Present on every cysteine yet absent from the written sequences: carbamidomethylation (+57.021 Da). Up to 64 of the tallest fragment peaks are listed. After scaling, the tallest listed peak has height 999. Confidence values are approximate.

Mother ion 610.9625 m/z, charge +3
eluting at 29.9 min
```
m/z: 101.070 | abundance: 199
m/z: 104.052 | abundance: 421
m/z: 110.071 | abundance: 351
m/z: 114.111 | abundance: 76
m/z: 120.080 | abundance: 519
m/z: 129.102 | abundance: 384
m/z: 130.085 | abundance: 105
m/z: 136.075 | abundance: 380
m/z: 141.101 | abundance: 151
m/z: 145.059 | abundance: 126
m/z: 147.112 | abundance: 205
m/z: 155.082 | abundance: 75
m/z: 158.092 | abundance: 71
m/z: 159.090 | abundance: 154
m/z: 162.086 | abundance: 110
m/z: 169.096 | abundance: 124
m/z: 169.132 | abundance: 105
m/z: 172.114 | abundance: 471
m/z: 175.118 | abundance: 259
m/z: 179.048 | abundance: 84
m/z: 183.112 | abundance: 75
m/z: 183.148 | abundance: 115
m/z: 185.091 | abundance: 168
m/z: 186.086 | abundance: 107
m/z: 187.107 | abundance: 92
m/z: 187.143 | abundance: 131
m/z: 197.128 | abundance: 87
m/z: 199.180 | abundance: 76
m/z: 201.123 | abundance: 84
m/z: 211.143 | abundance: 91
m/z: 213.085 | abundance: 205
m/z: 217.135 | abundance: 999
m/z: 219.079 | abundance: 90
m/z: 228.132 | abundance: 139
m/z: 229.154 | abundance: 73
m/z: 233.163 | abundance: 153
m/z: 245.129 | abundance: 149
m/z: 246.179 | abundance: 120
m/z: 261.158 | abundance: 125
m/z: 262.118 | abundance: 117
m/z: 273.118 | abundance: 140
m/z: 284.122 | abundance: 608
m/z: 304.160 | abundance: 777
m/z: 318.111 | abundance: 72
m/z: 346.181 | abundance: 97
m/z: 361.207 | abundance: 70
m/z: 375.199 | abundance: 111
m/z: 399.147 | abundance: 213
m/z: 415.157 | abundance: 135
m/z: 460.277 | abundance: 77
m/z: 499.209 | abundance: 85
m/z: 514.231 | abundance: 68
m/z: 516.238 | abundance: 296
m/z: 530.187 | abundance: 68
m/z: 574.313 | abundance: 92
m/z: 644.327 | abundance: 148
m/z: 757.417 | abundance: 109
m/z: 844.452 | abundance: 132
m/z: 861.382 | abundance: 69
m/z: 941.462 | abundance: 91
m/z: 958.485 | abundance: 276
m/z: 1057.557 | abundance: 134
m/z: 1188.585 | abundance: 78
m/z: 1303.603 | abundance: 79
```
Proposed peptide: MLDPADMVNSIKPDER (confidence 99%)
PTMs: none; Share of listed intensity explained: 44%; Observed mass: 1829.866 Da
Matched peaks:
104.052,imm. M
158.092,y(1)-NH3
175.118,y(1)
217.135,a(2)
245.129,b(2)
284.122,int. DPA
304.160,y(2)
318.111,int. ADM
399.147,int. DPAD
499.209,y(4)-NH3
514.231,int. PADMV
516.238,y(4)
644.327,y(5)
757.417,y(6)
844.452,y(7)
941.462,y(8)-NH3
958.485,y(8)
1057.557,y(9)
1188.585,y(10)
1303.603,y(11)

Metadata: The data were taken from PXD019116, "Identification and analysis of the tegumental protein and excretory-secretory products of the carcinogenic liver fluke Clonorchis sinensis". The study covers Rattus norvegicus and Clonorchis sinensis. Conditions of this sample: time: adult stage. The protease here was trypsin. Run on LTQ Orbitrap Elite.